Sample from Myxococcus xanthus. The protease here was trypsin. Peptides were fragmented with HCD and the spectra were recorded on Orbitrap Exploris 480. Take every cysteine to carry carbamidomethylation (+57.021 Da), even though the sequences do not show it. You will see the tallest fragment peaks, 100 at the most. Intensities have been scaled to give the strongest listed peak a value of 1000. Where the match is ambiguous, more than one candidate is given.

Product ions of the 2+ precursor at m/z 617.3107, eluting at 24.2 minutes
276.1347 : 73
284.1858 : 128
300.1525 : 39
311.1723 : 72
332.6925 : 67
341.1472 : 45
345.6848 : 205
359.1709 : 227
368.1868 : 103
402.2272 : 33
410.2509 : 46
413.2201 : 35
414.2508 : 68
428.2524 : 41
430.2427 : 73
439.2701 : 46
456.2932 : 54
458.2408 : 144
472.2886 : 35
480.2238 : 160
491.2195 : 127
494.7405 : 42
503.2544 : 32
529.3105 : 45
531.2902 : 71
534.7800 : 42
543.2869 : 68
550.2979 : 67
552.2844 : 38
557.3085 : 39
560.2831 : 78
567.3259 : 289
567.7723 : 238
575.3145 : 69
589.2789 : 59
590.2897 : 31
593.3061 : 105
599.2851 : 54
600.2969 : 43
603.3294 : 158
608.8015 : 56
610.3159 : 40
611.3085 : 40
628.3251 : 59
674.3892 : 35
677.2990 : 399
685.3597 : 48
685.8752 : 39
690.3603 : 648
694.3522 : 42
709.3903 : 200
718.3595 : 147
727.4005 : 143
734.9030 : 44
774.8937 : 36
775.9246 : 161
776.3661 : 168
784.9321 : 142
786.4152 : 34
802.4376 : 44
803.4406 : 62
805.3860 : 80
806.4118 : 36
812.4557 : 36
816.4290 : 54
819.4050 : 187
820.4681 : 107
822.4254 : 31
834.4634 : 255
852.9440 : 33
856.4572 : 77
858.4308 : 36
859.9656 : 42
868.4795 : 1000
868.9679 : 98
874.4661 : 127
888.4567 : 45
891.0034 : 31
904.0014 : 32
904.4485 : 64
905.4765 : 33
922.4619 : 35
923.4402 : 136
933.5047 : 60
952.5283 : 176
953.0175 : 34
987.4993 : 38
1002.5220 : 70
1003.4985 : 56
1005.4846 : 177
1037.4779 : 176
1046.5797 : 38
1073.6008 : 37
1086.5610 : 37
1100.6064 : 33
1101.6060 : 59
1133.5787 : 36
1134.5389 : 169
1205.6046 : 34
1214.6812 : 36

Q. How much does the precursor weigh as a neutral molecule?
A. Take the m/z, subtract 1.00728, multiply what remains by 2, and you get 1232.607 Da.

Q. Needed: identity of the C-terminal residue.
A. Arginine, i.e. R.

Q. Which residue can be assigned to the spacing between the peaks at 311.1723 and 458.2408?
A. For a gap of 147.0685, the match is phenylalanine (F), with residue mass 147.0684.

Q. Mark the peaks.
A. 491.2195 y5, 677.2990 y6 +W, 776.3661 y7 +V, 923.4402 y8 +F, 1037.4779 y9 +N, 1134.5389 y10 +P, 567.7723 y10++, 311.1723 b3 +VPN, 458.2408 b4 +F, 557.3085 b5 +V, 430.2427 a4, 529.3105 a5, 608.8015 precursor-NH3++

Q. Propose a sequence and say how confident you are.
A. VPNFVWGSDGR
How sure: 90%
Other contenders: none close

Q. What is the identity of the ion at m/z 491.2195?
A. Peak at m/z 491.2195, assigned y5: the last 5 residues (GSDGR), charge 1+.

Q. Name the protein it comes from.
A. Gliding motility protein (HNV28_34690, A0A7Y4IQ95), residues 382 to 392 (other genes whose proteins hold it: 2).